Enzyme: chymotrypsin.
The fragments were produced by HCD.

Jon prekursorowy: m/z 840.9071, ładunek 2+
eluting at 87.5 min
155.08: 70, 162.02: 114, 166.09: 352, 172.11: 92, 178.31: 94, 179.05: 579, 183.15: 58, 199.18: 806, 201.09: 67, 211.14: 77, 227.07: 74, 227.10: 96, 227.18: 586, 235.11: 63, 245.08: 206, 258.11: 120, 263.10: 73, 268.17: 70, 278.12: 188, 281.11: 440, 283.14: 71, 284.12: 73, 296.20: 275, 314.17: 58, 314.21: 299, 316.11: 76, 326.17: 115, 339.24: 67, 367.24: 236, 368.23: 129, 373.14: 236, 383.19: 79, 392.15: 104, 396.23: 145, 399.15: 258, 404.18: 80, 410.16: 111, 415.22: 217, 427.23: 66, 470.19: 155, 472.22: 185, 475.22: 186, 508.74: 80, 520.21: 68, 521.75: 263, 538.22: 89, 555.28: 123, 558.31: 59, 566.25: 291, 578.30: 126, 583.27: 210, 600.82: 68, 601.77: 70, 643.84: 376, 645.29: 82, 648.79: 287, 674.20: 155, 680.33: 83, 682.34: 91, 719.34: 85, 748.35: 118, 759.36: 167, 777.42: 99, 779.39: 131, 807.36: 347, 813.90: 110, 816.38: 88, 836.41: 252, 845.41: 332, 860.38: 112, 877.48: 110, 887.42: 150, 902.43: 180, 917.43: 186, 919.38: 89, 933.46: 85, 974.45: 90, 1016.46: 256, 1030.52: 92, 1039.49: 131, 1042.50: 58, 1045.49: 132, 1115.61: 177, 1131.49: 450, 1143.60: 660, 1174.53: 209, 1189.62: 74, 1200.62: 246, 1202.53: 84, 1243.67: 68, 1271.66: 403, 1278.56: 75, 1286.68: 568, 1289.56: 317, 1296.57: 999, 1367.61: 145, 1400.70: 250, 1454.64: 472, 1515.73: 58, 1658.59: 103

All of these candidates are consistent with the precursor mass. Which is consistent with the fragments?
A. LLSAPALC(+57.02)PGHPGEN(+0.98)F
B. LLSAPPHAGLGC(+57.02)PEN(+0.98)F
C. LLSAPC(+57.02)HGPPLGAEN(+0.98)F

Candidate C. In terms of matched b and y ions, the counts are 12 for A, 12 for B and 24 for C.

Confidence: 99%
Peaks accounted for:
ion	m/z
int GP	155.08
y1	166.09
int PL-28	183.15
a2	199.18
int AE	201.09
int PL	211.14
int EN(+0.98)-18	227.07
b2	227.18
int EN(+0.98)	245.08
int GAE	258.11
y2-18	263.10
int PLG	268.17
y2	281.11
b3-18	296.20
b3	314.21
int AEN(+0.98)	316.11
b4-18	367.24
int GAEN(+0.98)	373.14
y3-18	392.15
y3	410.16
y5-18	520.21
y5	538.22
int PLGAEN(+0.98)	583.27
b12(2+)	600.82
y12(2+)	648.79
y7	748.35
b7	779.39
b8	836.41
y8	845.41
y9	902.43
b9	933.46
b10	1030.52
y10	1039.49
a11	1115.61
b11	1143.60
b12	1200.62
a13	1243.67
b13	1271.66
y12-18	1278.56
y12	1296.57
y13	1367.61
b14	1400.70
y14	1454.64
b15	1515.73